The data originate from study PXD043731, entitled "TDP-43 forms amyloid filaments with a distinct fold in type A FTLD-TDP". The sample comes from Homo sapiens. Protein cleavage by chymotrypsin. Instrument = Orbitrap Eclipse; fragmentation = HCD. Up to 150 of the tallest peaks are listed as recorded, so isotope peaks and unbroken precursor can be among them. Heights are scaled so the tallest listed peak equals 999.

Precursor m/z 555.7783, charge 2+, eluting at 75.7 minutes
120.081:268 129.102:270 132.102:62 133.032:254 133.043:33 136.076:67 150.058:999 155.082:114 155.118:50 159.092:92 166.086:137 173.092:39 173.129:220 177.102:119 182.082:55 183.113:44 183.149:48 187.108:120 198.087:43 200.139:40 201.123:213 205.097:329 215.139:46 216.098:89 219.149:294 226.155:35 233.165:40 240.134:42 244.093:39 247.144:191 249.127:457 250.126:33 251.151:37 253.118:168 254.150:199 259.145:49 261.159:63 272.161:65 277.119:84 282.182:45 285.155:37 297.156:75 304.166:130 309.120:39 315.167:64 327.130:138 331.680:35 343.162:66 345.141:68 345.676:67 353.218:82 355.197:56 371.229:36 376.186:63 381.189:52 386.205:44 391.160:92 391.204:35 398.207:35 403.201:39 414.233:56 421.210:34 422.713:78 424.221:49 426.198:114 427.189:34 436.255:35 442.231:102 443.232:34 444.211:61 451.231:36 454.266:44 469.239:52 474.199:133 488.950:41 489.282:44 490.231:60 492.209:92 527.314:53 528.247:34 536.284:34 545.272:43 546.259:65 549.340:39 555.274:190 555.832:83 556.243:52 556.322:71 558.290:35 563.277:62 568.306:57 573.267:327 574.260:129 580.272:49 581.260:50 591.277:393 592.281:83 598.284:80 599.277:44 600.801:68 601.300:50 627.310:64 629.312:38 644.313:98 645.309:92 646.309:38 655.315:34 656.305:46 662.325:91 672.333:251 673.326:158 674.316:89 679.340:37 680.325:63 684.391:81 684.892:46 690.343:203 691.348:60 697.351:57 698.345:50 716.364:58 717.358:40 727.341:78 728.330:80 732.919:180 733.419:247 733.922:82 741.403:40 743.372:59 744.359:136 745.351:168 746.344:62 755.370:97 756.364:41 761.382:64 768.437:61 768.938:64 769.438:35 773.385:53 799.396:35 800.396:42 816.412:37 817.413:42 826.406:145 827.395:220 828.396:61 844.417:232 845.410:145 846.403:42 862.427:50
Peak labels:
120.081,imm F
150.058,y1
219.149,a2
247.144,b2
249.127,y2
254.150,internal TVA-H2O
272.161,internal TVA
297.156,internal NTV-H2O
315.167,internal NTV
327.130,internal ENT-H2O
345.141,internal ENT
371.229,internal VATV
376.186,b3
386.205,internal NTVA
391.160,internal FEN
403.201,y4-H2O
421.210,y4
444.211,internal ENTV
490.231,b4
492.209,internal FENT
573.267,b5-H2O
591.277,b5
592.281,b5 isotope
672.333,b6-H2O
690.343,b6
691.348,b6 isotope
743.372,b7-H2O
744.359,b7-NH3
761.382,b7
844.417,b8-H2O
846.403,y8-H2O
862.427,b8
Best candidate: VFENTVATVM [very strong]
Modifications: none
Formula: C49H79N11O16S
Calculated monoisotopic mass: 1109.5427 Da
Matched intensity: 37%
Backbone bonds with an ion: 8 of 9
Source protein: Alanine--tRNA ligase, cytoplasmic (AARS1, P49588)
Neutral mass: 1109.542 Da